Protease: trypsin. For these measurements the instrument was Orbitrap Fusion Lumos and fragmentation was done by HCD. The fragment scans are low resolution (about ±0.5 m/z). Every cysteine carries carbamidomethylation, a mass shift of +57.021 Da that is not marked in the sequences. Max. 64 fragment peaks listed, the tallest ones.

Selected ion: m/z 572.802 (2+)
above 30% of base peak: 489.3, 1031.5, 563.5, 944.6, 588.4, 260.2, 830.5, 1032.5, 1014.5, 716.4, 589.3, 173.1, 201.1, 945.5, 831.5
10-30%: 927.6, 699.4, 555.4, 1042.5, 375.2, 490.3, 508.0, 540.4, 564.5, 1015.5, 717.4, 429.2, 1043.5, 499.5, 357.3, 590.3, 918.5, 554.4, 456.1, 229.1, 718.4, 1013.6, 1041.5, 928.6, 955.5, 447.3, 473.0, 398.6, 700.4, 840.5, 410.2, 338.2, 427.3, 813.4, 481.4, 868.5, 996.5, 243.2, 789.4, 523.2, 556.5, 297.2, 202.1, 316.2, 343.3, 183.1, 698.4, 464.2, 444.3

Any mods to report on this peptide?
No, nothing to report.

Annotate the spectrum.
a2 (173.1) | b2-H2O (183.1) | b2 (201.1) | y2-NH3 (243.2) | y2 (260.2) | b3-H2O (297.2) | y3-H2O (357.3) | y3 (375.2) | b4 (429.2) | y8++ (473.0) | y4 (489.3) | y4 13C (490.3) | b5-NH3 (540.4) | y5 (588.4) | y6-H2O (698.4) | y6-NH3 (699.4) | y6-NH3 13C (700.4) | y6 (716.4) | y6 13C (717.4) | y7-NH3 (813.4) | y7 (830.5) | y7 13C (831.5) | b8-NH3 (868.5) | y8 (944.6) | y8 13C (945.5) | y9-H2O (1013.6) | y9 (1031.5) | y9 13C (1032.5)

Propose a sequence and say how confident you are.
LSNNQVNDLK [almost certain, 99%]

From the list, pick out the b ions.
b2 and b4.

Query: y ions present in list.
y2, y3, y4, y5, y6, y7, y8 and y9.

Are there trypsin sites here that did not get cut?
Missed cleavages: none.